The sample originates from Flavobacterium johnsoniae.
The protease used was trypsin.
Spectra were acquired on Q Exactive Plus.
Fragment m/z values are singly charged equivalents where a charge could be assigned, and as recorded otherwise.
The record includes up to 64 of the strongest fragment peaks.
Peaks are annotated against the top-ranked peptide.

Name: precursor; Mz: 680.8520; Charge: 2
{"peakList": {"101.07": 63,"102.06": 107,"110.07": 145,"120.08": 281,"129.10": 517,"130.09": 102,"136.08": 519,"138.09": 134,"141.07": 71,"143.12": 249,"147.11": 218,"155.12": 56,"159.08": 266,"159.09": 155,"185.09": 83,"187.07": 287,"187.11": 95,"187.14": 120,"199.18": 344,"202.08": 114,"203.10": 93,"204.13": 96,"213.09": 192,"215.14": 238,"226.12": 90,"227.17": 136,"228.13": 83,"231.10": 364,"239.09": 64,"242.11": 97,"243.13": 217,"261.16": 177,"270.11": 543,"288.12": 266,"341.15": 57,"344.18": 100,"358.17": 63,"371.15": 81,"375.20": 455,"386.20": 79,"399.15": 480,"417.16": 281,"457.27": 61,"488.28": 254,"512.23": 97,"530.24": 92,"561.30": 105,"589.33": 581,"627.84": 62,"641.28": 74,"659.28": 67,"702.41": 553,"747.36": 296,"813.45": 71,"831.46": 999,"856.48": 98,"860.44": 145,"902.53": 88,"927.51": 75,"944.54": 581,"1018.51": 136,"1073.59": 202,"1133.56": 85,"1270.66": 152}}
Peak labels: 102.06 imm(E), 129.10 y1-H2O, 130.09 y1-NH3, 147.11 y1, 159.08 a2, 187.07 b2, 187.14 int. IT-CO, 203.10 int. TE-CO, 213.09 int. TE-H2O, 215.14 int. IT, 228.13 int. LN, 231.10 int. TE, 243.13 int. EI, 261.16 y2, 270.11 b3-H2O, 288.12 b3, 344.18 int. TEI, 358.17 y3-NH3, 375.20 y3, 399.15 b4-H2O, 417.16 b4, 457.27 int. IEIT, 488.28 y4, 512.23 b5-H2O, 530.24 b5, 589.33 y5, 641.28 b6-H2O, 702.41 y6, 813.45 y7-H2O, 831.46 y7, 927.51 y8-NH3, 944.54 y8, 1073.59 y9
Call: DATEIEITLNNK (confidence 99%)
Modified residues: none | Precursor mass error: +0.9 ppm | Explained intensity: 67% | Bonds covered: 10 of 11 | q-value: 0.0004 | Protein: Do/DeqQ family serine protease (SAMN05444388_102658, A0A1M5JSQ4) | Precursor neutral mass: 1359.689 Da